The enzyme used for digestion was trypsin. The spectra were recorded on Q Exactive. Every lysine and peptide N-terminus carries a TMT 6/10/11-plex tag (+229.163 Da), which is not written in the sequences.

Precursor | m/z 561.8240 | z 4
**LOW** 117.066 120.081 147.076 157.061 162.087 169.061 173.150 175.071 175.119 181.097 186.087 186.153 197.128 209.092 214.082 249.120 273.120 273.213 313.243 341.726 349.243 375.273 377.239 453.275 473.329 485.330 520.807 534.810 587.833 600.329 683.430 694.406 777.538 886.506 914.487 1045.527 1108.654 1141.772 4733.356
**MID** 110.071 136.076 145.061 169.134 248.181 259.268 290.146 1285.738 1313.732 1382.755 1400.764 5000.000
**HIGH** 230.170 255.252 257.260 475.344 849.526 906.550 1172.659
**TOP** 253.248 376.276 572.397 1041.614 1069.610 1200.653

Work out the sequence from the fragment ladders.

For precursor m/z 561.8240 and charge 4+: neutral mass 2243.267 Da.

y ladder, read from the C-terminal end, beginning with water plus a proton (19.018):
y1 376.276: +357.258 = K(+229.16)
y2 475.344: +99.068 = V
y3 572.397: +97.053 = P
From the last y ion to the intact peptide (MH+): 1671.88 = an open gap

b series, N-terminal end first, starting from the mass of a proton (1.007):
b1 377.239: +376.232 = F with the terminal +229.16
b3 849.526: +472.287 = perhaps D + K(+229.16) (order unknown)
b4 906.550: +57.024 = G
b5 1069.610: +163.060 = Y
b6 1200.653: +131.043 = M
b7 1313.732: +113.079 = L/I
b8 1400.764: +87.032 = S

b 1400.764 plus y 572.397 differs from the neutral mass plus two protons by 272.12 = an open gap

That gives F[gap 472.287]GYMLS[gap 272.12]PVK; these steps do not settle the rest. I and L are not distinguished.

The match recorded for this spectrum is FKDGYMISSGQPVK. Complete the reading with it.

Gap 472.287 -> K(+229.16)D (472.285)
Gap 272.12 -> SGQ (272.112)
Peptide mass: 2243.259 Da (calculated).

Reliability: 99%
Peak labels: int(SG-CO) (117.066), imm. F (120.081), imm. Y (136.076), int(SG) (145.061), int(SS-CO) (147.076), int(SS-H2O) (157.061), int(PV-CO) (169.134), int(SS) (175.071), int(GQ) (186.087), int(PV) (197.128), cleaved tag (230.170), int(SGQ) (273.120), a1 (349.243), y1 (376.276), b1 (377.239), y2 (475.344), y3 (572.397), y4-NH3 (683.430), b3 (849.526), b4 (906.550), a5 (1041.614), b5 (1069.610), a6 (1172.659), b6 (1200.653), a7 (1285.738), b7 (1313.732), b8-H2O (1382.755), b8 (1400.764)